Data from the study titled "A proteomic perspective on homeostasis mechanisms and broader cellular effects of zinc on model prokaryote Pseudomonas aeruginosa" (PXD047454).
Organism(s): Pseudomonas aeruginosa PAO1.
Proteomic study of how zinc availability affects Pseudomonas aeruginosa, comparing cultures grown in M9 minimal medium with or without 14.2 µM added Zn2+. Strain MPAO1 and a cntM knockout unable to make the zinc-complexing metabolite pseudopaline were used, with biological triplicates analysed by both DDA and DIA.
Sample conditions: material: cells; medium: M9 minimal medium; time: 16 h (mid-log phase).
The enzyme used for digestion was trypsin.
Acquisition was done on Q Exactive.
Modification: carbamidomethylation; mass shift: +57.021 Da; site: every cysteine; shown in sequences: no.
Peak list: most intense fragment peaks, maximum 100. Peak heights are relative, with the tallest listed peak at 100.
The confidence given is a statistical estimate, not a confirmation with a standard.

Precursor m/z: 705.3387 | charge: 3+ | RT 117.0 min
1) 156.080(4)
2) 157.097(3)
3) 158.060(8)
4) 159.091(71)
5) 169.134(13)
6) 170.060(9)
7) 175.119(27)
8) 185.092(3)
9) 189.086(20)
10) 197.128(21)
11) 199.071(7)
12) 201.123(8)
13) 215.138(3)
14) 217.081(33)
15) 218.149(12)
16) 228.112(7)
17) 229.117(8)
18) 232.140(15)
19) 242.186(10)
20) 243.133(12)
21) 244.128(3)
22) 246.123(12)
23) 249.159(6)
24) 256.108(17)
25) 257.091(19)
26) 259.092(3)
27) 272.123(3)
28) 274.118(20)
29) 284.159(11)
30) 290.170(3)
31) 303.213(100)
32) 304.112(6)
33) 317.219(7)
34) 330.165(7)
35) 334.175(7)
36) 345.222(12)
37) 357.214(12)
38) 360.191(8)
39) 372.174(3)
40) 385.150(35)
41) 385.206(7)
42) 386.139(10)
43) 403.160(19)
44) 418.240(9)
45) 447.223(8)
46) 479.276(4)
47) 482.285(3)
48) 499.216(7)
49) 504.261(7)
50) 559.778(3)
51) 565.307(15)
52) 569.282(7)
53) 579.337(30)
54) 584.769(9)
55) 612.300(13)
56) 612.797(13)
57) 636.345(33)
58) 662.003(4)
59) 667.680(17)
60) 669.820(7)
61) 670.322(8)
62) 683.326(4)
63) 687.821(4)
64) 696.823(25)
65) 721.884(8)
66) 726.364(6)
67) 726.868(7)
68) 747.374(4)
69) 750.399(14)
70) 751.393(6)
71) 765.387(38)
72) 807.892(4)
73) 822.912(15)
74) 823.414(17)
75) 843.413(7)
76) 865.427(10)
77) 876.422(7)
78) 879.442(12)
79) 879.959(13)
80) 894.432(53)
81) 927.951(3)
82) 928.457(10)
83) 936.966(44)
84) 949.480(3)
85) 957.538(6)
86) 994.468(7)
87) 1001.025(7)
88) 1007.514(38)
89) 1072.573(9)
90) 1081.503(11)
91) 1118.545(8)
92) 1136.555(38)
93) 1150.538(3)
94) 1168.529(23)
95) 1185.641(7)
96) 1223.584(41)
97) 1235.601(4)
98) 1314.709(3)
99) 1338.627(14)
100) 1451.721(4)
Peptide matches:
- SESPVYLGLSSEDGNPHLGR | 0.90
Modifications: none
Elemental formula: C90H140N26O33
Monoisotopic mass: 2113.0076 Da
From protein: Resistance-Nodulation-Cell Division (RND) multidrug efflux membrane fusion protein MexE (mexE, Q9I0Y9)
Species: Pseudomonas aeruginosa
Observed mass: 2112.994 Da
Residues the ladder does not order: S1-E2, P4-V5, G8-L9, G14-N15
Peak assignments:
175.119  y1
189.086  a2
199.071  b2-18
217.081  b2
232.140  y2
284.159  internal SPV
290.170  y5(2+)
304.112  b3
334.175  internal YLG
345.222  y3
360.191  internal PVY
447.223  internal SPVY
482.285  y4
579.337  y5
584.769  y11(2+)
669.820  y13(2+)
670.322  y13(2+)+i
726.364  y14(2+)
726.868  y14(2+)+i
750.399  y7
807.892  y15(2+)
865.427  y8
949.480  y18(2+)
994.468  y9
1081.503  y10
1150.538  y11-18
1168.529  y11
1338.627  y13
1451.721  y14